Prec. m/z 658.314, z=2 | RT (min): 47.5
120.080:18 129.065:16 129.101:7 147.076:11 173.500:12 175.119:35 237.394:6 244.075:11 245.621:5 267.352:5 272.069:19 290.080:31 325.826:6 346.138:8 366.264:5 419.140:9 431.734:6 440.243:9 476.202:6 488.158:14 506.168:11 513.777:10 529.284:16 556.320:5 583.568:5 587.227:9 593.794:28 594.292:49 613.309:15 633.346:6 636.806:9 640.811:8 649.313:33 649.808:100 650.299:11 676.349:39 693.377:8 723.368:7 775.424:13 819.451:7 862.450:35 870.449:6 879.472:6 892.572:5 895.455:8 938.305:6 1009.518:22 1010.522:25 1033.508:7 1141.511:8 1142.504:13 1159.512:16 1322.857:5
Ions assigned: y1 175.119; y5 693.377; y7 879.472; y7^2 440.243; y8^2 513.777; y9^2 593.794; b2 290.080; b9 1141.511; y4-NH3 529.284; y5-NH3 676.349; y6-NH3 775.424; y7-NH3 862.450; y7-NH3^2 431.734; y8-NH3 1009.518; b2-H2O 272.069; b3-H2O 419.140; b4-H2O 506.168; prec-H2O^2 649.313; prec-NH3^2 649.808; imm. F 120.080; y8-NH3 iso1 1010.522
Candidates, best first:
1) EC[Carbamidomethyl]FSVFTNRR [0.99]
PTMs: carbamidomethylation on C2
Monoisotopic mass: 1314.6139 Da
Precursor neutral mass: 1314.613 Da
Order not fixed by the main ion series: S4-V5, F6-R9

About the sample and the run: Species sampled: Mus musculus. Conditions of this sample: strain: CD-1 IGS. Enzyme: trypsin. The measurements were made on Orbitrap Fusion.